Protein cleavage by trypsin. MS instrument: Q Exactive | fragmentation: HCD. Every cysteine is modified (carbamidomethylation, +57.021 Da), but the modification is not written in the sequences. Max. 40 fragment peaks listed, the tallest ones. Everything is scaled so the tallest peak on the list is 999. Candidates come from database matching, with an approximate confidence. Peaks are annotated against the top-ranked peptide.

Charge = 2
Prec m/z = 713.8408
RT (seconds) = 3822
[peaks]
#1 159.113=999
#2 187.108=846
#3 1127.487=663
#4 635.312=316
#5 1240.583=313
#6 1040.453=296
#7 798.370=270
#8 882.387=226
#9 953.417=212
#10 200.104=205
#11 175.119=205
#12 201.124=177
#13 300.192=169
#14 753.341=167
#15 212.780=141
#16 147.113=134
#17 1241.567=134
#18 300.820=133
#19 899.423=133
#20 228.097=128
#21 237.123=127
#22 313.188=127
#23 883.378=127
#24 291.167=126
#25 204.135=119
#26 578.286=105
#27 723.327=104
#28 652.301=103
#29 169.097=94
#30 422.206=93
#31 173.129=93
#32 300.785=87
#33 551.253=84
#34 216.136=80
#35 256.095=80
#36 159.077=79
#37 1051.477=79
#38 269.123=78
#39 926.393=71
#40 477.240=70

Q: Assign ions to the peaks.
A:
mz,ion
147.11,y(1) +K
204.14,y(2) +G
291.17,y(3) +S
422.21,y(4) +M
551.25,y(5) +E
652.30,y(6) +T
753.34,y(7) +T
882.39,y(8) +E
953.42,y(9) +A
1040.45,y(10) +S
1127.49,y(11) +S
1240.58,y(12) +L
187.11,b(2) +SV
300.19,b(3) +L
169.10,b(2)-18
159.11,a(2)
159.08,internal SA
173.13,internal LS-28
201.12,internal LS

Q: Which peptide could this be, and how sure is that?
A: SVLSSAETTEMSGK, probability 0.99